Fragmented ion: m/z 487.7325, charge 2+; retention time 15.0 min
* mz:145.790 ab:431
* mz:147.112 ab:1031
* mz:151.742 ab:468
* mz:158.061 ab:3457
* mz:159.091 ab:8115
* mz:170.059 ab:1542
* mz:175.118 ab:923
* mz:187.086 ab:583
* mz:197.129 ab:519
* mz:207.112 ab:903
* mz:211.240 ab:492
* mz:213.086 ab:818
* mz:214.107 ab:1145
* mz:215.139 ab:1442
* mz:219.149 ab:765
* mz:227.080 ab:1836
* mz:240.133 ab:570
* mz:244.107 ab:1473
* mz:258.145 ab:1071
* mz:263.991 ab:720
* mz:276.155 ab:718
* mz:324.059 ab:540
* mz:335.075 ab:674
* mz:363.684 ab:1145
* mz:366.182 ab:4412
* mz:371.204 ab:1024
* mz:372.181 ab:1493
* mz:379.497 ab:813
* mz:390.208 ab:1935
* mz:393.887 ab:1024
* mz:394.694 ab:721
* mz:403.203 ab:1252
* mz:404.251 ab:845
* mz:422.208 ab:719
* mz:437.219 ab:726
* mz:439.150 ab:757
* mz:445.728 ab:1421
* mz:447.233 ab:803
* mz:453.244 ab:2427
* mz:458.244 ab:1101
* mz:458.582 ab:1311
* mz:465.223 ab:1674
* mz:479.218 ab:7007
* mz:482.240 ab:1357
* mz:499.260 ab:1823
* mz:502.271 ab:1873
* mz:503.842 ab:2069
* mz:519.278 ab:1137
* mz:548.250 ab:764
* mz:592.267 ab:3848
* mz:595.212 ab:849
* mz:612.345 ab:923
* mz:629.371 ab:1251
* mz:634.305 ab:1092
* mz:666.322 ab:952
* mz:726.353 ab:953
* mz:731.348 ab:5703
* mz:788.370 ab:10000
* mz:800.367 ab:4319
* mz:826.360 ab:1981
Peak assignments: 147.112 y1; 276.155 y2; 404.251 y3; 519.278 y4; 634.305 y5; 731.348 y6; 366.182 y6^2+; 788.370 y7; 394.694 y7^2+; 244.107 b2; 258.145 y2-18; 479.218 precursor-17^2+; 213.086 internal PD; 159.091 imm W
Candidate: WGPDDKEK
Posterior probability: 0.99
Calculated mass: 973.4505 Da | Precursor mass error: -0.1 ppm | Bonds covered: 7 of 7 | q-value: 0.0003 | Precursor neutral mass: 973.450 Da

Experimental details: Biological source: Arabidopsis thaliana. The sample: strain: PSB-D cell culture; material: cell suspension culture cells. Proteolysis: trypsin. Spectrometer: Q Exactive.